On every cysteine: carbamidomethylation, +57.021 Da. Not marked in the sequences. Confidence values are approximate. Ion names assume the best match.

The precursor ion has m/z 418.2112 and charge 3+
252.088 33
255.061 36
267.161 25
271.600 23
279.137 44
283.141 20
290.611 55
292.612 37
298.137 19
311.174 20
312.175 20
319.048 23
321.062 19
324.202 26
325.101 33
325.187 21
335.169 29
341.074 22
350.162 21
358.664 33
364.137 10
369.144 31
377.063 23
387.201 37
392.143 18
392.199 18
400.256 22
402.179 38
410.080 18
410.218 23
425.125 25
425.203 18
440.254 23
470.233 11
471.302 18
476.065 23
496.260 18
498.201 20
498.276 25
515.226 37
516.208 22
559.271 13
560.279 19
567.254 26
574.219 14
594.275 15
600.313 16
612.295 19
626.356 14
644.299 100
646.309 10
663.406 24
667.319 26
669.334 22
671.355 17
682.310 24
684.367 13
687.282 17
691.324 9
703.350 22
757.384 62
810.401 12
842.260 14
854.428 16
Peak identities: 644.299 [y6], 757.384 [y7], 279.137 [y5^2], 283.141 [b3], 496.260 [b5], 470.233 [y4]
Proposed peptides:
  NAPVNLSSDAHK (probable, 90%)
Modified residues: none
Formula: C52H85N17O19
Monoisotopic mass: 1251.6208 Da
Mass error: -7.2 ppm
Share of listed intensity explained: 16%
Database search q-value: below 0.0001
Protein match: Probable coniferyl aldehyde dehydrogenase (calB, Q9A777)
Position in protein: 2-13
Organism: Caulobacter vibrioides
Observed mass: 1251.612 Da

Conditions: The origin of the sample is Caulobacter vibrioides NA1000. Recorded for this sample: strain: NA1000; material: whole cells. Proteolysis was carried out with trypsin. Acquired on timsTOF Pro.